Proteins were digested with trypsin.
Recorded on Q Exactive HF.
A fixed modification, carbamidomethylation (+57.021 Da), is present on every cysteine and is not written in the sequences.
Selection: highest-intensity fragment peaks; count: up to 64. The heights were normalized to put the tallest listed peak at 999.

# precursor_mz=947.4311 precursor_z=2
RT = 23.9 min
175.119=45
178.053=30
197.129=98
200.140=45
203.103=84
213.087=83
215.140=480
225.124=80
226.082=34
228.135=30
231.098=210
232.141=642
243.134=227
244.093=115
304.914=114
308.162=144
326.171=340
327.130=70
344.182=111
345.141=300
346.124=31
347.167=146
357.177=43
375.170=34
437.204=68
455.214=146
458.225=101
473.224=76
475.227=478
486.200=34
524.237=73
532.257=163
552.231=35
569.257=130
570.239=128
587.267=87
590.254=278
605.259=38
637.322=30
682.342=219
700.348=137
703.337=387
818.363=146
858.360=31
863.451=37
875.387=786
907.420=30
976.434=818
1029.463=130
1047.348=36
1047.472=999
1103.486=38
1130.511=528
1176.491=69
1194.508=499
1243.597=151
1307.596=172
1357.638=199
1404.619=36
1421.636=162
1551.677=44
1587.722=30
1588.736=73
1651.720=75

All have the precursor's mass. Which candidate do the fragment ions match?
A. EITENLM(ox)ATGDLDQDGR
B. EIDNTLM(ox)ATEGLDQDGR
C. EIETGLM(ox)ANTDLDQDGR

The answer is A, EITENLM(ox)ATGDLDQDGR. The matched b and y ions number 20 for A, 8 for B and 11 for C.

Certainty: confident, 99%
Ions assigned: 175.119 y1; 200.140 int(NL-CO); 203.103 int(TE-CO); 213.087 int(TE-H2O); 215.140 a2; 225.124 b2-H2O; 226.082 int(EN-H2O); 228.135 int(NL); 231.098 int(TE); 232.141 y2; 243.134 b2; 244.093 int(EN); 326.171 b3-H2O; 327.130 int(TEN-H2O); 344.182 b3; 345.141 int(TEN); 347.167 y3; 357.177 int(ENL); 375.170 int(NLM(ox)); 455.214 b4-H2O; 458.225 int(ITEN); 473.224 b4; 475.227 y4; 524.237 y10 2+; 569.257 b5-H2O; 570.239 b5-NH3; 587.267 b5; 590.254 y5; 682.342 b6-H2O; 700.348 b6; 703.337 y6; 818.363 y7; 858.360 y8-NH3; 875.387 y8; 976.434 y9; 1029.463 y10-H2O; 1047.472 y10; 1130.511 y11-CH4SO; 1176.491 y11-H2O; 1194.508 y11; 1243.597 y12-CH4SO; 1307.596 y12; 1357.638 y13-CH4SO; 1404.619 y13-NH3; 1421.636 y13; 1587.722 y15-CH4SO; 1651.720 y15